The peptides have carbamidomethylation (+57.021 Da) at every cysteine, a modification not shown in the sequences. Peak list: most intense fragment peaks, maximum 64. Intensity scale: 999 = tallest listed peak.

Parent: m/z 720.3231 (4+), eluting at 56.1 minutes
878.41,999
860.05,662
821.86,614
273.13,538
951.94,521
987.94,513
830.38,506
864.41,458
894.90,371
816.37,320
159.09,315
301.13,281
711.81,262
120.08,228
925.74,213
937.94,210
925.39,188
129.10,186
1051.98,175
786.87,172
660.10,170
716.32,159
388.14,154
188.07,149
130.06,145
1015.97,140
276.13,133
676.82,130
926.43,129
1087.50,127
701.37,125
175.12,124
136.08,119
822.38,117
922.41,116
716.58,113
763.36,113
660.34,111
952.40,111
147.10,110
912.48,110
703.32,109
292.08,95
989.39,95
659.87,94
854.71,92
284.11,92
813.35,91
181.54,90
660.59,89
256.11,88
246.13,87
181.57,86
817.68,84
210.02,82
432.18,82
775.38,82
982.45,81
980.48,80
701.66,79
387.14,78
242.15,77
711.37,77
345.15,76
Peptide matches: {"NWMCLAKWESGYNTRATNYNAGDR": 0.90}
Formula: C123H180N38O39S2 | Calculated monoisotopic mass: 2877.2711 Da | Mass error: -2.7 ppm | Backbone bonds with an ion: 10 of 23 | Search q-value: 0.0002 | Organism: Homo sapiens | Precursor neutral mass: 2877.263 Da
Fragment assignments: {"Y immonium": 136.08, "W immonium": 159.09, "y1": 175.12, "a2": 273.13, "b2-NH3": 284.11, "int MC": 292.08, "b2": 301.13, "b3": 432.18, "y12++": 676.82, "y18+++": 701.66, "y14++": 786.87, "y21+++": 816.37, "y15-NH3++": 821.86, "y15++": 830.38, "y22+++": 860.05, "y16++": 894.90, "y17++": 987.94, "y18++": 1051.98, "y19++": 1087.50}

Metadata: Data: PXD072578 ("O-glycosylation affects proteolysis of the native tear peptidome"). Biological source: Homo sapiens. The sample: material: tear fluid; extract: endogenous peptides (10 kDa filtrate). Protease digestion: not performed. Spectra from Orbitrap Eclipse, fragmentation method HCD.